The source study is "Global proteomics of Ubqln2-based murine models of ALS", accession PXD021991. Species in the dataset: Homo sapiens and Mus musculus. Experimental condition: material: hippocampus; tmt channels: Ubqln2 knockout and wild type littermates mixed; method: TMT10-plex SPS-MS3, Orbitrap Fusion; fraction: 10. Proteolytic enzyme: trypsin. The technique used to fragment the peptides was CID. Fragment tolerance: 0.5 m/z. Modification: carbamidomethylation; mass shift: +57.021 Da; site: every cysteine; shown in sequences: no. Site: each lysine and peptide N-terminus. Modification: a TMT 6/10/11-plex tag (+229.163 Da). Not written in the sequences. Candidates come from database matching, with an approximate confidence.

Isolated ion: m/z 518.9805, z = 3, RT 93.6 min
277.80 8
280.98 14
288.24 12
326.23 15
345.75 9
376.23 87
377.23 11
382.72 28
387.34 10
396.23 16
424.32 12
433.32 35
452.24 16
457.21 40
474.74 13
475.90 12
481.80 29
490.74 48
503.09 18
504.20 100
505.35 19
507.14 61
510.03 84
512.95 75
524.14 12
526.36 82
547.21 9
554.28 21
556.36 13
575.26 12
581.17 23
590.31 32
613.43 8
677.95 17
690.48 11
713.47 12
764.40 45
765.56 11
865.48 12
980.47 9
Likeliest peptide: NLPPLTDAQK
ID confidence: 0.99
Could also be: none
PTMs: only the fixed ones
Theoretical neutral mass: 1553.9183 Da
Bond coverage: 7 of 9
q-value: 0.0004
Taxon: Mus musculus
Observed mass: 1553.920 Da
Explained peaks:
277.80 8 b3²⁺
280.98 14 unassigned
288.24 12 y3²⁺
326.23 15 unassigned
345.75 9 y4²⁺
376.23 87 y1
377.23 11 y1 13C
382.72 28 b5²⁺
387.34 10 y5-H2O²⁺
396.23 16 y5²⁺
424.32 12 b6-H2O²⁺
433.32 35 b6²⁺
452.24 16 unassigned
457.21 40 b2
474.74 13 unassigned
475.90 12 unassigned
481.80 29 b7-H2O²⁺
490.74 48 b7²⁺
503.09 18 unassigned
504.20 100 y2
505.35 19 y2 13C
507.14 61 unassigned
510.03 84 unassigned
512.95 75 parent-H2O³⁺
524.14 12 unassigned
526.36 82 b8²⁺ or a3
547.21 9 unassigned
554.28 21 b3
556.36 13 unassigned
575.26 12 y3
581.17 23 unassigned
590.31 32 b9²⁺
613.43 8 unassigned
677.95 17 unassigned
690.48 11 y4
713.47 12 unassigned
764.40 45 b5
765.56 11 b5 13C
865.48 12 b6
980.47 9 b7